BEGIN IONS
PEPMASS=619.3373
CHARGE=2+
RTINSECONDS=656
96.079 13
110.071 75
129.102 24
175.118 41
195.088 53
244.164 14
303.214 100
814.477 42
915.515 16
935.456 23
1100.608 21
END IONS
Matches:
* HGQTPLSVDKR - 0.99
Molecular formula: C52H88N18O17
Calculated monoisotopic mass: 1236.6575 Da
Precursor error: +2.1 ppm
Cleavages seen: 6 of 10
Order not fixed by the main ion series: P5-D9
Annotation: 110.071 is imm H; 175.118 is y1; 195.088 is b2; 303.214 is y2; 814.477 is y7; 915.515 is y8; 935.456 is b9; 1100.608 is y10

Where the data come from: Organism of origin: Frankia alni. Recorded for this sample: strain: ACN14a. Enzyme used for proteolysis: trypsin. Instrument | Q Exactive HF.